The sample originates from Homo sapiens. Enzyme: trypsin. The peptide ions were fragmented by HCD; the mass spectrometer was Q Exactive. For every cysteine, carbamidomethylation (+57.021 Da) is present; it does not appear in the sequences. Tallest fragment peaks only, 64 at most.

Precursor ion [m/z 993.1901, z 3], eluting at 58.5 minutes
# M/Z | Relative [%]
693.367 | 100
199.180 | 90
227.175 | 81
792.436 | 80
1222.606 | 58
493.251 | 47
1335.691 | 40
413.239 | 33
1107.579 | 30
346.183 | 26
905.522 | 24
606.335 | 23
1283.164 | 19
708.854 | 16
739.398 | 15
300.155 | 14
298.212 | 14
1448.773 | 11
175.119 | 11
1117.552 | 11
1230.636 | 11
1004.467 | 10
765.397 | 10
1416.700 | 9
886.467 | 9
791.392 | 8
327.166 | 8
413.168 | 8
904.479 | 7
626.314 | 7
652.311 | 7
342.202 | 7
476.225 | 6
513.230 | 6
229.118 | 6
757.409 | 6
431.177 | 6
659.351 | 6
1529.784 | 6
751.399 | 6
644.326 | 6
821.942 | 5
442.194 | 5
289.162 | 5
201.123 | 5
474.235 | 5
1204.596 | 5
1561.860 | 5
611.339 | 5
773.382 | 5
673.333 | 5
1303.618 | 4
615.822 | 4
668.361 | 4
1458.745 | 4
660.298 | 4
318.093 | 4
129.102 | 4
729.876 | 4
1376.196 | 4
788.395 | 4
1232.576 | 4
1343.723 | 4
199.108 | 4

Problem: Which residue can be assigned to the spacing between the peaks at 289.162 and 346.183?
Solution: The spacing comes out at 57.021. That corresponds to glycine (G), residue mass 57.021.

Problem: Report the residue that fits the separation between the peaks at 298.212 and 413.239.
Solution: It works out to 115.027, which fits aspartate (D) (residue mass 115.027).

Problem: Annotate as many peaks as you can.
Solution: y1 +R at 175.119, y2 +N at 289.162, y3 +G at 346.183, y4 +F at 493.251, y5 +I at 606.335, y6 +S at 693.367, y7 +V at 792.436, y8 +L at 905.522, y10 +DS at 1107.579, y11 +D at 1222.606, y12 +L at 1335.691, y13 +L at 1448.773, y14 +L at 1561.860, y24++ at 1283.164, y26++ +AD at 1376.196, b2 +LL at 227.175, b3 +A at 298.212, b4 +D at 413.239, b6 +PT at 611.339, b7 +G at 668.361, b8 +A at 739.398, b9 +F at 886.467, b14 at 1416.700, b14++ at 708.854, b15 +L at 1529.784, b15++ at 765.397, b16++ +L at 821.942, y4-NH3 at 476.225, y11-H2O at 1204.596, a2 at 199.180, int. PT at 199.108, int. SL at 201.123, int. DL at 229.118, int. LAD at 300.155, int. DDS at 318.093, int. PTGA at 327.166, int. DLL at 342.202, int. LDDS at 431.177, int. PTGAF at 474.235

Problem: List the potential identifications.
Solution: LLADPTGAFGKETDLLLDDSLVSIFGNR
Match probability: 0.99

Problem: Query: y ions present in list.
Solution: y1, y2, y3, y4, y5, y6, y7, y8, y10, y11, y12, y13, y14, y24 and y26.

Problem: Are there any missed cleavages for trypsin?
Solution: 1 found, after K11.

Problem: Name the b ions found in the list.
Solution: b2, b3, b4, b6, b7, b8, b9, b14, b15 and b16.